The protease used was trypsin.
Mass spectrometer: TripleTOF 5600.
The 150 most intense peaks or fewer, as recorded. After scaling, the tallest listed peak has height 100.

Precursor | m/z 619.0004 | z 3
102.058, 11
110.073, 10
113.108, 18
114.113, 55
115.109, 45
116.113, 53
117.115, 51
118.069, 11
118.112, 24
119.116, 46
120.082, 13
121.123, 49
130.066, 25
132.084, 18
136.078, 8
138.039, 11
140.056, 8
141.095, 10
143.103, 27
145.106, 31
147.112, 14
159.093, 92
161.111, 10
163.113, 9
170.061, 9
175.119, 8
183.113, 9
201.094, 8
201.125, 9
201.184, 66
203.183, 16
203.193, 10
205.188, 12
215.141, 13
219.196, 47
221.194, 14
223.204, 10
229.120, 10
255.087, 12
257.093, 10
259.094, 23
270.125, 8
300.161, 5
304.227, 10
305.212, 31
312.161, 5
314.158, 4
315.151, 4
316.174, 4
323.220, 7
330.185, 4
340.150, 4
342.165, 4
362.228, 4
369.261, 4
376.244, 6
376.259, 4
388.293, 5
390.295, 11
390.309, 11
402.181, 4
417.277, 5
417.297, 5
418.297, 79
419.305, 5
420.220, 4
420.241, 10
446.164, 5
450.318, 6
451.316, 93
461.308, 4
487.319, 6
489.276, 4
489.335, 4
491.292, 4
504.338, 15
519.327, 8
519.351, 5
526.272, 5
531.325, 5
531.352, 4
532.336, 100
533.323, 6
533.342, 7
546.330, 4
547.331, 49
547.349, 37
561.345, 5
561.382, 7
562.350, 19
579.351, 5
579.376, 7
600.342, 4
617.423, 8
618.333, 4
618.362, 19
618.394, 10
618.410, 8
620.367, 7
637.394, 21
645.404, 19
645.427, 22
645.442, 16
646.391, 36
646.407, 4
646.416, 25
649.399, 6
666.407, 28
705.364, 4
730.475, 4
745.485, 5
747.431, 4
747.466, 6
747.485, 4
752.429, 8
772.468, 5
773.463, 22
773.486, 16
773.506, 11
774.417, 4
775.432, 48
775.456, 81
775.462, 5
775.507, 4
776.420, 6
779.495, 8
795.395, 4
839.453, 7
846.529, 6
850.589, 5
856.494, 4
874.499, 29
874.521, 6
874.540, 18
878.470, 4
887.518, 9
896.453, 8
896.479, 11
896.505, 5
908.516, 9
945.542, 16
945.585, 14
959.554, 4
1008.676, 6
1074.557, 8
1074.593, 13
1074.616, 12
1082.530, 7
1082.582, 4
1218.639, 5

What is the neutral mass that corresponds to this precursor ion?
1853.979 Da. Working: subtract the proton mass 1.00728 from the m/z, then multiply by 3.

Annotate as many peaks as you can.
y1 +K[+304.2054] (451.316); y2 +W (637.394); y3 +D (752.429); y4 +S (839.453); y5 +G (896.479); b1 +[+304.2054]-L (418.297); b2 +N (532.336); b3 +I (645.427); b4 +Q (773.486); b5 +W (959.554); b8 +GSD (1218.639); y5-H2O (878.470); a1 (390.295); a2 (504.338); a4 (745.485); internal-WGSD (446.164); W immonium (159.093); intact tag (305.212); tag reporter (113.108); tag reporter (114.113); tag reporter (115.109); tag reporter (116.113); tag reporter (117.115); tag reporter (118.112); tag reporter (119.116); tag reporter (121.123); b2 iso1 (533.342)

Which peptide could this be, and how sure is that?
[+304.2054]-LNIQWGSDWK[+304.2054] 0.99

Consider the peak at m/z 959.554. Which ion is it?
The ion observed at m/z 959.554 is b5. It represents the first 5 residues (LNIQW), charge 1+.

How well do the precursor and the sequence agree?
The error is -24.5 ppm relative to the theoretical m/z of 619.0156.